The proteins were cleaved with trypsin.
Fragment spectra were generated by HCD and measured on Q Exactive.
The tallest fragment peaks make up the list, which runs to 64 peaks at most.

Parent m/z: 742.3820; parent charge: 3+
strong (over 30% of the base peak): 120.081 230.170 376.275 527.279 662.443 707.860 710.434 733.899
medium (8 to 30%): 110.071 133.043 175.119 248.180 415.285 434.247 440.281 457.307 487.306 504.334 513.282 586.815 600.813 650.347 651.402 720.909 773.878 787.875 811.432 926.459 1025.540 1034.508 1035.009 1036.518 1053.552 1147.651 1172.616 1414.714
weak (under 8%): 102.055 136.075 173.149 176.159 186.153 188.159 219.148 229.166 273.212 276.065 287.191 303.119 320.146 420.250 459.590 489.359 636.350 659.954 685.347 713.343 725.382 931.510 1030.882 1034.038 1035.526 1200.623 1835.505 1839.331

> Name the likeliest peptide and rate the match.
[+229.1629]-ARPPSEGEFVDC[+57.0215]FQK[+229.1629]
Match probability: 99%

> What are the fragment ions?
102.06 → imm E
120.08 → imm F
133.04 → imm C(cam)
230.17 → cleaved tag
273.21 → a1
276.07 → internal DC[+57.0215]
376.28 → y1
434.25 → b6++
440.28 → b2-NH3
457.31 → b2
487.31 → y2-NH3
504.33 → y2
527.28 → b8++
600.81 → b9++
650.35 → b10++
707.86 → b11++
787.88 → b12++
811.43 → y4
926.46 → y5
1036.52 → b8-NH3
1053.55 → b8
1200.62 → b9
1414.71 → b11

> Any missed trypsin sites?
None present.